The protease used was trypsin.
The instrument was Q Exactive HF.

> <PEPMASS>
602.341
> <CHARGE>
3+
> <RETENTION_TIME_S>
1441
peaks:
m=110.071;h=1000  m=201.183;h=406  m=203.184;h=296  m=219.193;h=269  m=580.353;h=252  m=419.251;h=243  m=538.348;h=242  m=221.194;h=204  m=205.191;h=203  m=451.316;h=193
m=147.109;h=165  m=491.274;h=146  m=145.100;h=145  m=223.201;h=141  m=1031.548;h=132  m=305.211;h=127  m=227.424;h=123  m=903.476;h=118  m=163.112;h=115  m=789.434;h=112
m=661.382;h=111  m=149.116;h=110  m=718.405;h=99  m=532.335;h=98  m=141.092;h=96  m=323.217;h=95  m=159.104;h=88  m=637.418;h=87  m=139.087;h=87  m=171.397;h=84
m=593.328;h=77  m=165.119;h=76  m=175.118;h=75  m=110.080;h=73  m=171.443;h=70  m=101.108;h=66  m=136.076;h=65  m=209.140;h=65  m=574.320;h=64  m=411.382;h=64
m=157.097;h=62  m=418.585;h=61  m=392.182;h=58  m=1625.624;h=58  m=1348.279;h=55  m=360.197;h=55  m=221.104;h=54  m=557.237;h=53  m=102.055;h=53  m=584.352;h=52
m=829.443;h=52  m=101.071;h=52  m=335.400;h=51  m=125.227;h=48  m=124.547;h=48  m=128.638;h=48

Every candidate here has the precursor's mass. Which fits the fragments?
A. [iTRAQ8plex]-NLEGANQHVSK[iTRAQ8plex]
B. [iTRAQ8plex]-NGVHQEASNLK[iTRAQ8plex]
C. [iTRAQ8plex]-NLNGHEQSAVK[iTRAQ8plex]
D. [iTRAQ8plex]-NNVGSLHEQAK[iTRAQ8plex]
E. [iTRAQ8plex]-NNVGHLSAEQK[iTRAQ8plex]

A, that is, [iTRAQ8plex]-NLEGANQHVSK[iTRAQ8plex].

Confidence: firm, 99%
Labelled peaks:
immonium Q: 101.071
immonium E: 102.055
immonium H: 110.071
tag ion: 305.211
b1+: 419.251
y1+: 451.316
b2+: 532.335
y2+: 538.348
y3+: 637.418
b3+: 661.382
b4+: 718.405
b5+: 789.434
b6+: 903.476
b7+: 1031.548